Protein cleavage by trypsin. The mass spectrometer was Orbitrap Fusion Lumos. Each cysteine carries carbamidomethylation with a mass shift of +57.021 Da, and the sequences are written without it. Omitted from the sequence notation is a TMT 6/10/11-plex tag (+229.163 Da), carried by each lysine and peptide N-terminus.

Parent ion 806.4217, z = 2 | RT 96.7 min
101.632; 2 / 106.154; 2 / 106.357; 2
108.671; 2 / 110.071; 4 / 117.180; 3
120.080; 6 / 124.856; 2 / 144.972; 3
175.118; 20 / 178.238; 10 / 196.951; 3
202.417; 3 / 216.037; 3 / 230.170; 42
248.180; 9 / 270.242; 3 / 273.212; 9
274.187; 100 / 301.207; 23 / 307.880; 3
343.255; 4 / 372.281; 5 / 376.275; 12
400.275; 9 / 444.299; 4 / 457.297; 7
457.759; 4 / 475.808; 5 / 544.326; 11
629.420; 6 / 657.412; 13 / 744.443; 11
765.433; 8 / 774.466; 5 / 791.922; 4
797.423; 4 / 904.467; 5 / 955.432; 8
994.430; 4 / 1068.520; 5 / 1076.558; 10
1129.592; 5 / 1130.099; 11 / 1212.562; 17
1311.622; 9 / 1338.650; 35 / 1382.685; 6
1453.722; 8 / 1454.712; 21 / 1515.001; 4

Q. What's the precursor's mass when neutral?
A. 1610.829 Da, which is the difference m/z − 1.00728 multiplied by 2.

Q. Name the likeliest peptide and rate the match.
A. AVGSISCTAFDVR (prob. 99%)

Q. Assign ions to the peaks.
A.
m/z 175.118: y1
m/z 274.187: y2
m/z 955.432: y8
m/z 1068.520: y9
m/z 1212.562: y11
m/z 1311.622: y12
m/z 301.207: b1
m/z 400.275: b2
m/z 457.297: b3
m/z 544.326: b4
m/z 657.412: b5
m/z 744.443: b6
m/z 904.467: b7
m/z 1076.558: b9
m/z 1338.650: b11
m/z 273.212: a1
m/z 372.281: a2
m/z 629.420: a5
m/z 797.423: precursor-H2O 2+
m/z 120.080: immonium F
m/z 230.170: tag ion

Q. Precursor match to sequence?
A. The theoretical value, m/z 806.4217, yields a relative error of -0.1 ppm.

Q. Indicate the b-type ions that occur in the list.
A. b1, b2, b3, b4, b5, b6, b7, b9 and b11.